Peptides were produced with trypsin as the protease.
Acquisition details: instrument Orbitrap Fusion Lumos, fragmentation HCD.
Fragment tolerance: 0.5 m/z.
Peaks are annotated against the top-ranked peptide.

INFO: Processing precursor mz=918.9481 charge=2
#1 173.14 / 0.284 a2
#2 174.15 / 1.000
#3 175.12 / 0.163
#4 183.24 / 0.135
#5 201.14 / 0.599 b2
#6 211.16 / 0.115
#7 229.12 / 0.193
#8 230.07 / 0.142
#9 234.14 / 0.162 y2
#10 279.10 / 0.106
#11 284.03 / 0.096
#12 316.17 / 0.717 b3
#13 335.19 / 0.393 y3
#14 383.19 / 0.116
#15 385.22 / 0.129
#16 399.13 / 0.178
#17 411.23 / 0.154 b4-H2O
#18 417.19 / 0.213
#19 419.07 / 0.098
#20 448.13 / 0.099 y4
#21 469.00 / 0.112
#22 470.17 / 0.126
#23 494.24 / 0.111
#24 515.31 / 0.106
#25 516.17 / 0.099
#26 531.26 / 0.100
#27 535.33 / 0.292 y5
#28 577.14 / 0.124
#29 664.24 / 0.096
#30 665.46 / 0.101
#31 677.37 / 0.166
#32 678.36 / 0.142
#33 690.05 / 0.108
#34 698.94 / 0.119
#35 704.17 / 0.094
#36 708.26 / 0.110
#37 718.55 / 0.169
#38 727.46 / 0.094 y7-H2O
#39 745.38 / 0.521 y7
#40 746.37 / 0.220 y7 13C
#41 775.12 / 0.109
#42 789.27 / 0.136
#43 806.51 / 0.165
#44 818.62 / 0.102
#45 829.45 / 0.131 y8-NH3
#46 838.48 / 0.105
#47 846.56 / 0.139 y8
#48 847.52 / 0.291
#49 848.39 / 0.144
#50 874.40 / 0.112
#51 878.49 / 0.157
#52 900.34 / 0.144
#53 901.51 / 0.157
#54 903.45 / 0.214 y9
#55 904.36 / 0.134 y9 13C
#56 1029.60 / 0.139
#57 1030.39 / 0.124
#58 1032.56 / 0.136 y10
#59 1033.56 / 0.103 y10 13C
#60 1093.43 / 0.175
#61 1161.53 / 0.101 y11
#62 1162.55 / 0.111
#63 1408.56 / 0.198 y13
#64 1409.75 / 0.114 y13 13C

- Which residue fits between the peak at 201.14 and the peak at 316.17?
  Gap of 115.03 observed, consistent with residue mass 115.03 for aspartate (D).

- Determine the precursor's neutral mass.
  Subtract 1.00728 from the m/z and multiply the result by 2: 1835.882 Da.

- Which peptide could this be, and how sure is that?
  {"SLDLSC(cam)EEGTPLSITSK": 0.99}